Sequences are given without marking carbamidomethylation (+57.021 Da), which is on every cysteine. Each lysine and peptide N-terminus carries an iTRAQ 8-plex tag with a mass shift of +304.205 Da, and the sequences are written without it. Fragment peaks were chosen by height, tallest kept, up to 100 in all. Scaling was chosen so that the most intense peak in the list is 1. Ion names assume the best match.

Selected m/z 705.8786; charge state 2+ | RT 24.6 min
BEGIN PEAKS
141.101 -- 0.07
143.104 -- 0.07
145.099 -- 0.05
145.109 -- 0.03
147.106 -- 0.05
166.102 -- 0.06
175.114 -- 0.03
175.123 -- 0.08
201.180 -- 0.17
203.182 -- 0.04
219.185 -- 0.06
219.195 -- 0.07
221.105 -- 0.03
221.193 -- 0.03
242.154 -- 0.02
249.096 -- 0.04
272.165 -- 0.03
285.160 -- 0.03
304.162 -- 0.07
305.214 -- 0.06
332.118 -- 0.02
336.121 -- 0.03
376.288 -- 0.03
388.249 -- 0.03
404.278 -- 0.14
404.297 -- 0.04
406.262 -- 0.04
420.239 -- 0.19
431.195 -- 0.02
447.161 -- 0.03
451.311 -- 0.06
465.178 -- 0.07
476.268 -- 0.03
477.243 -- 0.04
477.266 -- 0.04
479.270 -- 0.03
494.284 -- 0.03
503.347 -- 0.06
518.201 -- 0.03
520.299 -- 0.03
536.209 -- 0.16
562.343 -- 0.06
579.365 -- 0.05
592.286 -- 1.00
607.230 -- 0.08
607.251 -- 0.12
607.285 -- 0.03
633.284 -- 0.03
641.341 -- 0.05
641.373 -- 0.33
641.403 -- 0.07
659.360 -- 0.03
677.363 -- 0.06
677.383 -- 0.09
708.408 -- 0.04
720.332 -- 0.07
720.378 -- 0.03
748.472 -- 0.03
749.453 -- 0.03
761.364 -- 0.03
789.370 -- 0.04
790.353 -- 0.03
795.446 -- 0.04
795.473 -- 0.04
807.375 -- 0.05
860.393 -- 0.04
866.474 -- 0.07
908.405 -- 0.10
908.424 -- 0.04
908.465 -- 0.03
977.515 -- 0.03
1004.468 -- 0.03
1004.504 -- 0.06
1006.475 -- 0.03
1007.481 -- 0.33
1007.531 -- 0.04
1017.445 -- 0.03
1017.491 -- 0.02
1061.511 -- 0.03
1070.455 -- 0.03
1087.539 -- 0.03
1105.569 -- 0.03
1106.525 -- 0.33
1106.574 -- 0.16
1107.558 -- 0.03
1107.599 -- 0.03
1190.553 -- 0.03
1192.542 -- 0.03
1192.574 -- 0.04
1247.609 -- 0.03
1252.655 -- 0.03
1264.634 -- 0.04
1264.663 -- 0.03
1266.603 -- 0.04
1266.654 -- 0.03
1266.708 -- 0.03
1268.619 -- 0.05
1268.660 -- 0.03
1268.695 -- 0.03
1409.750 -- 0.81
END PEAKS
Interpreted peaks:
y2 +ER 304.162
y5 +AEE 633.284
y7 +FQ 908.405
y8 +V 1007.481
b1 +V 404.278
b2 +V 503.347
b7 1107.599
a1 376.288
tag ion 305.214
Assignment: VVFQAEEER
Confidence in the match: very likely
PTMs: only the fixed ones | Molecular formula: C55[13C]7H99N16[15N]O20 | Precursor error: -2.2 ppm | Intensity explained: 12% | Bonds covered: 4 of 8 | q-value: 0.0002 | Organism: Felis catus | Order not fixed by the main ion series: F3-Q4, A5-E7, E8-R9

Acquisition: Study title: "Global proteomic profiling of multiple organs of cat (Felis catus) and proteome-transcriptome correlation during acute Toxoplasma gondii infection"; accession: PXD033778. The sample originates from Felis catus. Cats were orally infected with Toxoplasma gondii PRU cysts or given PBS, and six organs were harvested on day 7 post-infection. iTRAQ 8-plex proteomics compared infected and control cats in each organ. The sample: time: 7 days post-infection. Digested with trypsin. MS instrument: TripleTOF 5600.